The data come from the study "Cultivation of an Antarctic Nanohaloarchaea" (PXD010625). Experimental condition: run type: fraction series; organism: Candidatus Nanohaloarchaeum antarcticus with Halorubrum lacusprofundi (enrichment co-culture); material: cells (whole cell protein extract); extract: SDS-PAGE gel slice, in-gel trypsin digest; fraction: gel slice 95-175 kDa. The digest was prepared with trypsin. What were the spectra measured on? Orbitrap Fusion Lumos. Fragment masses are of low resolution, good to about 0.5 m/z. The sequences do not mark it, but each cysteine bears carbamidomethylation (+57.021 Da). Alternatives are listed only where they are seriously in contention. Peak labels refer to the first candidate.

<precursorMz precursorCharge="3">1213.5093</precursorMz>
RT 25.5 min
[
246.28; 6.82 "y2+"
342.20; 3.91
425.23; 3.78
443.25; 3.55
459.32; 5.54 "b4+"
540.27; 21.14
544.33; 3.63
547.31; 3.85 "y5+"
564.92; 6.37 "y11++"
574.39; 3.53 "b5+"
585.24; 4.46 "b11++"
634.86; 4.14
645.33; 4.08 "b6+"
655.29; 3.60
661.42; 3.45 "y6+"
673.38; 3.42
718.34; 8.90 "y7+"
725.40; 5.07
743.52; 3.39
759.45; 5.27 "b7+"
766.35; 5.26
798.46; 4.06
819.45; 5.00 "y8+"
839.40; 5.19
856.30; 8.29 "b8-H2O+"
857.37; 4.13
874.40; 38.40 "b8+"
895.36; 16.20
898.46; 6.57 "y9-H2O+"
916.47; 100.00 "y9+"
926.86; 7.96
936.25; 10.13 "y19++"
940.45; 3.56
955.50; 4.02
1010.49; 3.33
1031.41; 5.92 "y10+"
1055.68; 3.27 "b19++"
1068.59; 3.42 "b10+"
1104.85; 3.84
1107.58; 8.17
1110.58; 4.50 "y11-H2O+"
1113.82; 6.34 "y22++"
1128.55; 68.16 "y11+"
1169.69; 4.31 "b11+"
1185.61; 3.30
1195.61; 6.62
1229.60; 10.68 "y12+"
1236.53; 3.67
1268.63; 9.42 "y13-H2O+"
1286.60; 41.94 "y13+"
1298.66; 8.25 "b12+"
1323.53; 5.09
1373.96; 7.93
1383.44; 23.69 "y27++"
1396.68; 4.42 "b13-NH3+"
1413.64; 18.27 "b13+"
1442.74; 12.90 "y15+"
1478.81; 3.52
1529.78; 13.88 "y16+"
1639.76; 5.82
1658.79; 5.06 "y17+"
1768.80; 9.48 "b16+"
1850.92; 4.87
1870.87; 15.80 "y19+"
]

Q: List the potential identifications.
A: SNEKDANDPPTEDPEEPDESGVGTPDPTGNGEDAR
Confidence: high

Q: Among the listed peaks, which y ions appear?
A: y2, y5, y6, y7, y8, y9, y10, y11, y12, y13, y15, y16, y17, y19, y22 and y27.